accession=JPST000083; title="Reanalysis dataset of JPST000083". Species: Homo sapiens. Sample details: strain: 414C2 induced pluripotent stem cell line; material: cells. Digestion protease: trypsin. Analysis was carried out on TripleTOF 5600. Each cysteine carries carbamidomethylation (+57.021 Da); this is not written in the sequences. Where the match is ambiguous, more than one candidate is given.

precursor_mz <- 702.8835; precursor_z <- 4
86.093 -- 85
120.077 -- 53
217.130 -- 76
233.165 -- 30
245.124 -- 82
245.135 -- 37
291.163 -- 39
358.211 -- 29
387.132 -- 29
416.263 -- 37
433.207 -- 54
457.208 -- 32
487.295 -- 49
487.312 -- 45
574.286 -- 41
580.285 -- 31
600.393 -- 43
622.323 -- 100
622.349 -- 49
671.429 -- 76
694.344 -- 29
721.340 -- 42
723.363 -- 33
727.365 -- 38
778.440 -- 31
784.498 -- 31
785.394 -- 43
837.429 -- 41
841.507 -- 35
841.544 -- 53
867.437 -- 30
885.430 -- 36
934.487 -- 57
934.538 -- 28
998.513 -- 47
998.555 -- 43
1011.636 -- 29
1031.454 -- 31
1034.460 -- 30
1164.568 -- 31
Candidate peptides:
1. DGTLKPGDTIIEPTSGNTGIGLALAAAVR: 90%
PTMs: none
Chemical formula: C121H206N34O42
Calculated monoisotopic mass: 2807.5029 Da
Error: +0.7 ppm
Bonds covered: 8 of 28
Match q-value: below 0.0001
Species: Homo sapiens
Precursor neutral mass: 2807.505 Da
Order not fixed by the main ion series: D1-T9, I11-T18, G19-G21, A26-R29
Fragment annotation:
mz,ion
416.263,y4
457.208,int PTSGN
487.295,y5
600.393,y6
671.429,y7
784.498,y8
867.437,b9-H2O
885.430,b9
998.513,b10
1011.636,y11